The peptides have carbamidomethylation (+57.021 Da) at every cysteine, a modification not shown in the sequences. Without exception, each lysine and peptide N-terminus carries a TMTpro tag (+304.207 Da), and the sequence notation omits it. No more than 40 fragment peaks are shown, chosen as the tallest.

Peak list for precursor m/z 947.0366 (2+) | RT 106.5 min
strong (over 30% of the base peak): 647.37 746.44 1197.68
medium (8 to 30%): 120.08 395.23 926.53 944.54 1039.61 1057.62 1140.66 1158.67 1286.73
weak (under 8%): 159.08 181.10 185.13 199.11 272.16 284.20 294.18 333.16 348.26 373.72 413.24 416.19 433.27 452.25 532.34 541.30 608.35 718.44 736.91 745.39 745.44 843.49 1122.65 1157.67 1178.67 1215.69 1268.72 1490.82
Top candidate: QVDVPTLTGAFGILAS
Match confidence: almost certain, 99%
Chemical formula: C80[13C]7H142N18[15N]2O26
Mass error: +0.4 ppm
Backbone bonds with an ion: 11 of 15
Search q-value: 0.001
Neutral mass: 1892.059 Da
Interpreted peaks: 746.44 (b4+); 1197.68 (b9-H2O+); 647.37 (b3+); 944.54 (b6+); 1039.61 (b7-H2O+); 1286.73 (b10+); 1140.66 (b8-H2O+); 1057.62 (b7+); 926.53 (b6-H2O+); 1158.67 (b8+); 120.08 (Imm-F); 1268.72 (b10-H2O+); 433.27 (b1+); 541.30 (PTLTGA internal); 1215.69 (b9+); 181.10 (PT-H2O internal); 718.44 (a4+); 532.34 (b2+); 1490.82 (b12+); 284.20 (GIL internal); 843.49 (b5+); 199.11 (PT internal); 185.13 (LA internal); 413.24 (PTLT internal); 159.08 (y2-H2O+); 272.16 (y3-H2O+); 333.16 (GAFG internal)

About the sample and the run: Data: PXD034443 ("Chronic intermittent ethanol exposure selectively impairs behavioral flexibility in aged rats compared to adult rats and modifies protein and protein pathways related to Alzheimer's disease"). This one is from Rattus norvegicus. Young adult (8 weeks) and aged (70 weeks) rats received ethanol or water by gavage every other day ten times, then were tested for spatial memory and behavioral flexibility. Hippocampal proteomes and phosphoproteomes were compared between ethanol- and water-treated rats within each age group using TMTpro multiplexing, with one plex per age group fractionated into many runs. Conditions of this sample: material: hippocampus; time: young adult (8 weeks old at start); tmt mix: ethanol gavage and water gavage rats; fraction: 12. Proteolysis: trypsin. MS used: Q Exactive HF.